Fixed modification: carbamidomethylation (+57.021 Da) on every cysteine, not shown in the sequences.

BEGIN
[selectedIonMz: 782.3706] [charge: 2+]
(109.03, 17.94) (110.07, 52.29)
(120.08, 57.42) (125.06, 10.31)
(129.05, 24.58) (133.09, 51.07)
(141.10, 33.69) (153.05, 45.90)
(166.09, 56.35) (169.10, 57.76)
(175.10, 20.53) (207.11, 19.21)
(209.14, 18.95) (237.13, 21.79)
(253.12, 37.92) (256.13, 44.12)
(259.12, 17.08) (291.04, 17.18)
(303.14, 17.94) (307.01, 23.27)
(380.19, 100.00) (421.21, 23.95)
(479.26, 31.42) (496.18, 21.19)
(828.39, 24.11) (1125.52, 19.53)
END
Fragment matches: 166.09 = y1, 253.12 = y2, 421.21 = y4, 380.19 = b3, 479.26 = b4, 828.39 = b7, 1125.52 = b10-H2O, 141.10 = int. PA-CO, 169.10 = int. PA, 209.14 = int. HV-CO, 237.13 = int. HV, 256.13 = int. SPA, 110.07 = imm(H), 120.08 = imm(F)
Proposed sequence: IEHVFSDLDSPASF (0.90)
PTMs: none; Elemental formula: C71H102N16O24; Precursor mass error: +0.9 ppm; Backbone bonds with an ion: 6 of 13; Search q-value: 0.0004; Observed mass: 1562.727 Da; Cleavage: one end was not made by the enzyme

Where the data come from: The biological material was derived from Rattus norvegicus. Sample details: method: nanoLC-MS/MS, data-dependent acquisition, label-free. Digestion was done with trypsin.